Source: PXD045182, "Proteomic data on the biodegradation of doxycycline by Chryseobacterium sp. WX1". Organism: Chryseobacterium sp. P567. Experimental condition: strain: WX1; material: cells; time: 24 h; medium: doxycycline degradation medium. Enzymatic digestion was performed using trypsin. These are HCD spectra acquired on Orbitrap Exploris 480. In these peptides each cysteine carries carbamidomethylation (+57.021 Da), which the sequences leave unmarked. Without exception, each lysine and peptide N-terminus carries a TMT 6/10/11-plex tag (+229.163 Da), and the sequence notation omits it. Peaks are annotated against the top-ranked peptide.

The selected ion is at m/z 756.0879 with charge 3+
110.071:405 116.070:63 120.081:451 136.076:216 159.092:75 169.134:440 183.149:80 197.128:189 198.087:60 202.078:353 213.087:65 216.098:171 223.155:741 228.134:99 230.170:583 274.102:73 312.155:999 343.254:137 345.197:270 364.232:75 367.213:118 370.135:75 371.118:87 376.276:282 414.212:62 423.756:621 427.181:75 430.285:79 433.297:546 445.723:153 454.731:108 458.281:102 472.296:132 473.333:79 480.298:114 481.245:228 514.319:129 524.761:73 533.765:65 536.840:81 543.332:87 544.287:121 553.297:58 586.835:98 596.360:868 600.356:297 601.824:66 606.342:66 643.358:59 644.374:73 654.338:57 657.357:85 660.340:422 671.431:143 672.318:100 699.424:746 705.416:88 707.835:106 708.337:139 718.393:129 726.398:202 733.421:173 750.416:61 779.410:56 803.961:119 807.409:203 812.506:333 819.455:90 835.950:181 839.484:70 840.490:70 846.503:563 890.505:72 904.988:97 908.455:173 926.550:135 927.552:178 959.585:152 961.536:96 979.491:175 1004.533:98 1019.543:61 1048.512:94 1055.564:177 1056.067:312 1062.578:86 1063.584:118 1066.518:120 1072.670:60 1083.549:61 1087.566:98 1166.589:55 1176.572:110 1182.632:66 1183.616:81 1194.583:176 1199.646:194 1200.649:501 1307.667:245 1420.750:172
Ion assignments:
423.756 y5++
230.170 cleaved tag
846.503 y5+
120.081 F immonium
660.340 b4+
110.071 H immonium
345.197 b1+
1307.667 b10+
136.076 Y immonium
807.409 b5+
1194.583 b9+
979.491 b7+
908.455 b6+
1420.750 b11+
959.585 y6+
1066.518 b8+
803.961 y12++
480.298 y6++
1176.572 b9-H2O+
458.281 b2+
904.988 y14++
961.536 y15++
1048.512 b8-H2O+
536.840 y7++
430.285 a2+
364.232 int(LIH)
414.212 int(IHY)
750.416 precursor-NH3+++
1072.670 y7+
779.410 b12++
1166.589 a9+
Proposed peptide: DISDFTASQLIHYGKI
Match confidence: very strong
Mods: only the fixed ones; Mass error: +0.3 ppm; Measured neutral mass: 2265.242 Da